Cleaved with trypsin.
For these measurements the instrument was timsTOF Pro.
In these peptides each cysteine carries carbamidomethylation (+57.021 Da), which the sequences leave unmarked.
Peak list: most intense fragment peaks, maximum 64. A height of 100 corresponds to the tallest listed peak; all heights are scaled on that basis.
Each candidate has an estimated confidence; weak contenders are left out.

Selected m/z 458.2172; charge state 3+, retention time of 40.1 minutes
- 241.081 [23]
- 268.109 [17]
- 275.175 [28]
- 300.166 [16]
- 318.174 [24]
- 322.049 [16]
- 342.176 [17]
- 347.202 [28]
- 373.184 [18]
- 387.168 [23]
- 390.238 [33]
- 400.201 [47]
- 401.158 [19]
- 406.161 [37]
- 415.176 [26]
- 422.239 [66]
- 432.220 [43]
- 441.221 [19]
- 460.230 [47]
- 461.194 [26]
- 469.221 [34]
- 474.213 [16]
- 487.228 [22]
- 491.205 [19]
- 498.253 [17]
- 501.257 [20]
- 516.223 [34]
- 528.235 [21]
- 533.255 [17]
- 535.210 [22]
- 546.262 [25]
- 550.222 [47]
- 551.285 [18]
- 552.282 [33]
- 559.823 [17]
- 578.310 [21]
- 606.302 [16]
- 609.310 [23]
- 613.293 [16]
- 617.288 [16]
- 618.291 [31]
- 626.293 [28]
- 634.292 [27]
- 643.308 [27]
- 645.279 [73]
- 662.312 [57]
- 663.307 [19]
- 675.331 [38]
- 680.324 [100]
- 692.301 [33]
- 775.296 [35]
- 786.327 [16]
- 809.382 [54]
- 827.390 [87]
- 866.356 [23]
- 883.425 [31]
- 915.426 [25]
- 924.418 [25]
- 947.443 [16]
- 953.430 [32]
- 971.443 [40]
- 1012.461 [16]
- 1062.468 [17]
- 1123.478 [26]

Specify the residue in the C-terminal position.
Lysine, i.e. K.

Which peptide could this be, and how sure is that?
SKWGSFEEFQK (0.99)

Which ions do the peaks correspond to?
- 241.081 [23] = ?
- 268.109 [17] = ?
- 275.175 [28] = y2+
- 300.166 [16] = ?
- 318.174 [24] = ?
- 322.049 [16] = ?
- 342.176 [17] = ?
- 347.202 [28] = ?
- 373.184 [18] = ?
- 387.168 [23] = ?
- 390.238 [33] = ?
- 400.201 [47] = ?
- 401.158 [19] = ?
- 406.161 [37] = int(FEE)
- 415.176 [26] = ?
- 422.239 [66] = y3+
- 432.220 [43] = ?
- 441.221 [19] = b4-H2O+
- 460.230 [47] = ?
- 461.194 [26] = ?
- 469.221 [34] = ?
- 474.213 [16] = ?
- 487.228 [22] = ?
- 491.205 [19] = ?
- 498.253 [17] = ?
- 501.257 [20] = ?
- 516.223 [34] = ?
- 528.235 [21] = ?
- 533.255 [17] = ?
- 535.210 [22] = ?
- 546.262 [25] = b5+
- 550.222 [47] = ?
- 551.285 [18] = y4+
- 552.282 [33] = ?
- 559.823 [17] = ?
- 578.310 [21] = ?
- 606.302 [16] = ?
- 609.310 [23] = ?
- 613.293 [16] = ?
- 617.288 [16] = ?
- 618.291 [31] = ?
- 626.293 [28] = ?
- 634.292 [27] = ?
- 643.308 [27] = y10++
- 645.279 [73] = ?
- 662.312 [57] = y5-H2O+
- 663.307 [19] = y5-NH3+
- 675.331 [38] = b6-H2O+
- 680.324 [100] = y5+
- 692.301 [33] = ?
- 775.296 [35] = ?
- 786.327 [16] = ?
- 809.382 [54] = y6-H2O+
- 827.390 [87] = y6+
- 866.356 [23] = ?
- 883.425 [31] = ?
- 915.426 [25] = ?
- 924.418 [25] = ?
- 947.443 [16] = ?
- 953.430 [32] = y8-H2O+
- 971.443 [40] = y8+
- 1012.461 [16] = ?
- 1062.468 [17] = ?
- 1123.478 [26] = ?

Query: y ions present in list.
y2, y3, y4, y5, y6, y8 and y10.

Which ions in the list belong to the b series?
b5.